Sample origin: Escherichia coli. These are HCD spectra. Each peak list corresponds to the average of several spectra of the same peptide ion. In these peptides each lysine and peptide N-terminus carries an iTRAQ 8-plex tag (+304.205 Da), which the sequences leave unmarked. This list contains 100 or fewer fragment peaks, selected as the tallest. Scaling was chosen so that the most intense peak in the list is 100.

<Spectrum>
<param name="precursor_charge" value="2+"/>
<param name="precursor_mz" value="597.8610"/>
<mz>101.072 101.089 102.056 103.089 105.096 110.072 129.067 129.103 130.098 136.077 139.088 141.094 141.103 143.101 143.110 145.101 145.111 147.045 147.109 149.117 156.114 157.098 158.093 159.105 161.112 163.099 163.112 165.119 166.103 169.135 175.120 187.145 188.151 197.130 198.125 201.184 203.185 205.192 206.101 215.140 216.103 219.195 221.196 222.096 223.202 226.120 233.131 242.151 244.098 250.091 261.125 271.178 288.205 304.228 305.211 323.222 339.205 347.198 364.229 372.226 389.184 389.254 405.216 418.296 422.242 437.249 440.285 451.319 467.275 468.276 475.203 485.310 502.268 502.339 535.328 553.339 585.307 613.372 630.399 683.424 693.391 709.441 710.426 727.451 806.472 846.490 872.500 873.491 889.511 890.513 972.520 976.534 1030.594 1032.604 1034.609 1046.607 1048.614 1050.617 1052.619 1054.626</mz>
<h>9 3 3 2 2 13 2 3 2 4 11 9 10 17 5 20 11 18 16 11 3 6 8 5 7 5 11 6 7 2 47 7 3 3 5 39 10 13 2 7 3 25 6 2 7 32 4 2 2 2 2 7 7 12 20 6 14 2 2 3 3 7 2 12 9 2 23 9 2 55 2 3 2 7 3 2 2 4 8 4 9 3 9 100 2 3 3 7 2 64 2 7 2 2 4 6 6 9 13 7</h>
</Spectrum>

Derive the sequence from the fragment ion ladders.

The precursor has m/z 597.8610 and charge 2+, which gives a neutral mass of 1193.707 Da.

The y ions, taken from the C-terminus, build up from water plus a proton (19.018):
y1 175.120: +156.102 = R
y2 288.205: +113.085 = L/I
y3 389.254: +101.049 = T
y4 502.339: +113.085 = L/I
y5 630.399: +128.060 = Q
y6 727.451: +97.052 = P
Step from the last y ion to MH+: 467.26 = Y with the terminal +304.21

The b-ion series, read from the N-terminus, with a start of 1.007 (one proton):
b1 468.276: +467.269 = Y with the terminal +304.21
b3 693.391: +225.115 = perhaps P + Q (order unknown)
b4 806.472: +113.081 = L/I
Gap from the last b ion to MH+ - H2O: 370.23 = a gap (residues unknown)

The sequence assigned to this spectrum is YPQLTIR, and its computed mass is 1193.708 Da. The ladders do not distinguish L from I.

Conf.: 99%
Peaks accounted for:
mz,ion
101.072,imm. Q
136.077,imm. Y
158.093,y1-NH3
175.120,y1
271.178,y2-NH3
288.205,y2
305.211,intact tag
339.205,int(PQL)
364.229,y6++
372.226,y3-NH3
389.254,y3
440.285,a1
468.276,b1
485.310,y4-NH3
502.339,y4
553.339,int(PQLTI)
613.372,y5-NH3
630.399,y5
693.391,b3
709.441,y6-H2O
710.426,y6-NH3
727.451,y6
806.472,b4
889.511,b5-H2O